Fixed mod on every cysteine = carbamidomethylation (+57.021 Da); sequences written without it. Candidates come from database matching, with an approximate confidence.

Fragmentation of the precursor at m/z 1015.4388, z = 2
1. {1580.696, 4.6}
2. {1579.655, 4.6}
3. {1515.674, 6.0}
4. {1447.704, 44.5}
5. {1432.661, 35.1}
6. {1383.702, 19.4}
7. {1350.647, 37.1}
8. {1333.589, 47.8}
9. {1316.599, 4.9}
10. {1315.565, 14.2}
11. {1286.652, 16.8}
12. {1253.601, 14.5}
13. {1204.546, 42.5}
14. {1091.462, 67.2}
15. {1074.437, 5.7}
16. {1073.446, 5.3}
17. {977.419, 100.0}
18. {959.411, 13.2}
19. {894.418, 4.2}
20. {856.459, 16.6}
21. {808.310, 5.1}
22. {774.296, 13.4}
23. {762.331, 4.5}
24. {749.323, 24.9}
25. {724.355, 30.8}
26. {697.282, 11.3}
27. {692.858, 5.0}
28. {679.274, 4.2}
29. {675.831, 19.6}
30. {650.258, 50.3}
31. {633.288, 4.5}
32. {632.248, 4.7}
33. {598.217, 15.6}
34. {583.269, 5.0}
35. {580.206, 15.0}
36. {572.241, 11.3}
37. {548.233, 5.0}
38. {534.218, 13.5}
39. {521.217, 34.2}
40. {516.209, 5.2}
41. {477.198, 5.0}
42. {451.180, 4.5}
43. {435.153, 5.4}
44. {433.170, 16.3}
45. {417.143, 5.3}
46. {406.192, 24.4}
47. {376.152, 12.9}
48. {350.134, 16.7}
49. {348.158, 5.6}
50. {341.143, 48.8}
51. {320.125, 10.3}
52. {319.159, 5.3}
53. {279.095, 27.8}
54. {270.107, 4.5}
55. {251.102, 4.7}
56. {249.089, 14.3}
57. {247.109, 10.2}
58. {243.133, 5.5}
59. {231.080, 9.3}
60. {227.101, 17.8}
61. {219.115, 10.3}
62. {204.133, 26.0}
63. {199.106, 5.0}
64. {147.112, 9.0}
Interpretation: YDATM[+15.9949]VEINPMVEDSDGK (very high)
Modified residues: oxidation on M5 | Formula: C84H132N20O34S2 | Precursor mass error: -1.3 ppm | Matched intensity: 68% | Bond coverage: 15 of 17 | Protein: Succinate--CoA ligase [ADP-forming] subunit beta, mitochondrial (Sucla2, Q9Z2I9) | Measured neutral mass: 2028.863 Da
Peak labels:
y9: 977.419
y10: 1091.462
y6: 650.258
y12: 1333.589
y11: 1204.546
y13: 1432.661
y5: 521.217
b2: 279.095
y2: 204.133
y7: 749.323
y4: 406.192
b3: 350.134
b4-H2O: 433.170
b5: 598.217
b5-H2O: 580.206
TM[+15.9949] internal: 249.089
y12-H2O: 1315.565
b5-CH4SO: 534.218
y9-H2O: 959.411
M[+15.9949]VE internal: 376.152
b6: 697.282
M[+15.9949]V-CO internal: 219.115
ATM[+15.9949] internal: 320.125
M[+15.9949]V internal: 247.109
TM[+15.9949]-H2O internal: 231.080
y1: 147.112
y10-NH3: 1074.437
TM[+15.9949]V internal: 348.158
EI internal: 243.133
DATM[+15.9949] internal: 435.153
y10-H2O: 1073.446
y3: 319.159
b7-H2O: 808.310
TM[+15.9949]VE internal: 477.198
y6-H2O: 632.248
a2: 251.102
b4: 451.180
b7-CH4SO: 762.331
b6-CH4SO: 633.288
b6-H2O: 679.274

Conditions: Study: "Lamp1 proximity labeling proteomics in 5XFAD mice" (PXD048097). Sample source (organism): Mus musculus. Experimental condition: treatment: proximity labeling with Lamp1 bait. Digestion enzyme: trypsin. Instrument: Q Exactive (fragmentation by HCD).